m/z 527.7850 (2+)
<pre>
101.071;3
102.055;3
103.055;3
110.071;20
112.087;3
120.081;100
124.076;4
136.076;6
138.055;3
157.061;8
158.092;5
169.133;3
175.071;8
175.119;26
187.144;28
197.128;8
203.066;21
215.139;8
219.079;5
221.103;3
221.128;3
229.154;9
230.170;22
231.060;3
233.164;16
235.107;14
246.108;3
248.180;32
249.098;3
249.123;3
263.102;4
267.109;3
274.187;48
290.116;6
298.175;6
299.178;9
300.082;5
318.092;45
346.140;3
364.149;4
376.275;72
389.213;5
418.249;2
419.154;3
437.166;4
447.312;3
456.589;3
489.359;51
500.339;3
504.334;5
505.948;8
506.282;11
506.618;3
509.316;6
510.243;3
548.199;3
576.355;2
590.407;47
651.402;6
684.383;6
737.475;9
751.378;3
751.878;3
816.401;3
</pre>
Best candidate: SDDFTLK(+229.16)
Confidence: strong, 95%
Modifications: a TMT 6/10/11-plex tag on K7
Molecular formula: C44[13C]4H76N9[15N]O16
Calculated monoisotopic mass: 1053.5545 Da
Precursor error: +0.9 ppm
Intensity explained: 60%
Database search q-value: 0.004
Observed mass: 1053.555 Da
Matched peaks: 376.275: y1 +K(+229.16), 489.359: y2 +L, 590.407: y3 +T, 737.475: y4 +F, 203.066: b2 +SD, 318.092: b3 +D, 300.082: b3-H2O, 548.199: b5-H2O, 175.071: a2, 187.144: int. TL-CO, 197.128: int. TL-H2O, 215.139: int. TL, 221.128: int. FT-CO, 231.060: int. DD, 235.107: int. DF-CO, 249.123: int. FT, 263.102: int. DF, 346.140: int. DFT-H2O, 364.149: int. DFT, 120.081: Imm-F, 230.170: whole tag

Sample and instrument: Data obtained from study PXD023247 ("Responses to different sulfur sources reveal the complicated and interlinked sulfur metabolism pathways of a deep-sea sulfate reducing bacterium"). The specimen is from Oceanidesulfovibrio marinus. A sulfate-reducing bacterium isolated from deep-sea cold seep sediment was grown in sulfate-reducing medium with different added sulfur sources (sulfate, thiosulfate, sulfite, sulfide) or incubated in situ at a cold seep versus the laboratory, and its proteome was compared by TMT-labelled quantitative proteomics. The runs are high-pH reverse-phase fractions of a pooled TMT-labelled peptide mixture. Experimental condition: run type: fraction series; strain: CS1; material: cells. The protein sample was treated with trypsin for digestion. Instrument = Q Exactive Plus; fragmentation = HCD.